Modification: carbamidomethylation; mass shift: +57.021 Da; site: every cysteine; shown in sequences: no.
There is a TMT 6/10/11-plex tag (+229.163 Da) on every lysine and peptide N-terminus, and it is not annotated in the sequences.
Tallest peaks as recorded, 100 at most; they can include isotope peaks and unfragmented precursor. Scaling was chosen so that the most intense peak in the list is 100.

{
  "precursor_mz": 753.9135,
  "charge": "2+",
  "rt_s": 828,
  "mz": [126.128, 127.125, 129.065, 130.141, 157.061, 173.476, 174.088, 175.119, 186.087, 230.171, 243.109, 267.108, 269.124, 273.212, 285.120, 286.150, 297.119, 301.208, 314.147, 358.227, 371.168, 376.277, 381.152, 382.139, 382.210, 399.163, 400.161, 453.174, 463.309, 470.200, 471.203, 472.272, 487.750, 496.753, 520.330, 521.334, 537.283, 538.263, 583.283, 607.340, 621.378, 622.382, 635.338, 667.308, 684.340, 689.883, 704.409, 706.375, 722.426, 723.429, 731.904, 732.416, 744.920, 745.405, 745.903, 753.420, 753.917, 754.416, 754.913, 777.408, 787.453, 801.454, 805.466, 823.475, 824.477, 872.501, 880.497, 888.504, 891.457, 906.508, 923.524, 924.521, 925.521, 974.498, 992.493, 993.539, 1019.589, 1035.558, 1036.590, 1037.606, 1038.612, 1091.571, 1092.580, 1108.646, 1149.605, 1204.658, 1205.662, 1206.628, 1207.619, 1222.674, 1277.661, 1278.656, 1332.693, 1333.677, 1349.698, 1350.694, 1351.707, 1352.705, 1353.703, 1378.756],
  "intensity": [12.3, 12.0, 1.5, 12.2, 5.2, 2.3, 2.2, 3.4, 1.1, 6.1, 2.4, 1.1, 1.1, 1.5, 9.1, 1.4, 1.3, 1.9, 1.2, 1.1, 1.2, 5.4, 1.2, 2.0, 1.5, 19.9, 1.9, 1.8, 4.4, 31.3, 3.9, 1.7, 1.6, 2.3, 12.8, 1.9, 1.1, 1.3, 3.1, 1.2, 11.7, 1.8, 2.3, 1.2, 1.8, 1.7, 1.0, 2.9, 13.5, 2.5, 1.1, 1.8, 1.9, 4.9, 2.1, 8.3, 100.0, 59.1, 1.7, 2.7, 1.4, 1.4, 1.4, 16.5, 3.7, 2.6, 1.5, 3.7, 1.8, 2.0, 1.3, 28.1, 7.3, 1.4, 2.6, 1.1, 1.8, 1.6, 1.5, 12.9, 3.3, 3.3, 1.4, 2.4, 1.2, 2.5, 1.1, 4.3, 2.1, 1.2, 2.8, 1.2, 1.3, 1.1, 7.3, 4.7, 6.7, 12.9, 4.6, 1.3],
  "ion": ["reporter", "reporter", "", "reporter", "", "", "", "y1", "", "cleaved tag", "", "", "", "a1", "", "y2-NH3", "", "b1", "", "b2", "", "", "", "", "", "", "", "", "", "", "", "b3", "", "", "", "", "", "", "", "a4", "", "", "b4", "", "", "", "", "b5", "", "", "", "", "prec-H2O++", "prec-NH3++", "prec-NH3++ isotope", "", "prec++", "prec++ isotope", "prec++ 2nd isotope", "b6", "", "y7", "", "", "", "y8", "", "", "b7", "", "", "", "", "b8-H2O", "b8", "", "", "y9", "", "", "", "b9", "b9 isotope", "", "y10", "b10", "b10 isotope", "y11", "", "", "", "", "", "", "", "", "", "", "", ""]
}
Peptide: AGNYAANTVIQR (secure, 99%)
Mods: only the fixed ones; Matched intensity: 45%; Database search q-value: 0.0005; Taxon: Chlamydomonas reinhardtii; Order taken from the database: none

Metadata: The sample material stems from Chlamydomonas reinhardtii. Cells grown in TAP or nitrogen-free TAP under continuous light at 25 °C; extracellular vesicles isolated from culture medium and proteins analysed by LC-MS/MS on an Orbitrap Fusion. Sample details: material: extracellular vesicles from culture medium. Protein cleavage by trypsin. Instrument: Orbitrap Fusion, HCD.